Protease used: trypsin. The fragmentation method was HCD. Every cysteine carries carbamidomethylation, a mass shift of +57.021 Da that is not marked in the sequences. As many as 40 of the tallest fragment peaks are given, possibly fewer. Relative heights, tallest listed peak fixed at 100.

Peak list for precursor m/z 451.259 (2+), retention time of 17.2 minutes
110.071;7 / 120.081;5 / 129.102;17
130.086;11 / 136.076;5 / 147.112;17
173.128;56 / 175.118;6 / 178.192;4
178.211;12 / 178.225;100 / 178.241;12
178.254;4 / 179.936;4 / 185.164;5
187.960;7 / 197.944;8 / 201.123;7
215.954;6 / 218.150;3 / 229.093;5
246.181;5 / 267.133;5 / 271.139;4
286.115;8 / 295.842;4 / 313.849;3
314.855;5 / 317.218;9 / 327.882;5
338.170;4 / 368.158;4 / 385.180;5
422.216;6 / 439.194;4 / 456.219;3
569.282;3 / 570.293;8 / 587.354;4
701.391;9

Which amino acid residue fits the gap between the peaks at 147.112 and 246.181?
The peaks are 99.069 apart, matching valine (V) with residue mass 99.068.

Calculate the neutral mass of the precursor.
Result 900.503 Da; calc: (m/z − 1.00728) × 2.

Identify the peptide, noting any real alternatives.
SLNNGVAVK
Estimated confidence: secure, 99%

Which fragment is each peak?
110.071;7 [unknown] / 120.081;5 [unknown] / 129.102;17 [y1-H2O]
130.086;11 [y1-NH3] / 136.076;5 [unknown] / 147.112;17 [y1]
173.128;56 [a2] / 175.118;6 [unknown] / 178.192;4 [unknown]
178.211;12 [unknown] / 178.225;100 [unknown] / 178.241;12 [unknown]
178.254;4 [unknown] / 179.936;4 [unknown] / 185.164;5 [unknown]
187.960;7 [unknown] / 197.944;8 [unknown] / 201.123;7 [b2]
215.954;6 [unknown] / 218.150;3 [unknown] / 229.093;5 [unknown]
246.181;5 [y2] / 267.133;5 [unknown] / 271.139;4 [int NGV]
286.115;8 [int NNG] / 295.842;4 [unknown] / 313.849;3 [unknown]
314.855;5 [unknown] / 317.218;9 [y3] / 327.882;5 [unknown]
338.170;4 [unknown] / 368.158;4 [unknown] / 385.180;5 [int NNGV]
422.216;6 [unknown] / 439.194;4 [unknown] / 456.219;3 [unknown]
569.282;3 [unknown] / 570.293;8 [unknown] / 587.354;4 [y6]
701.391;9 [y7]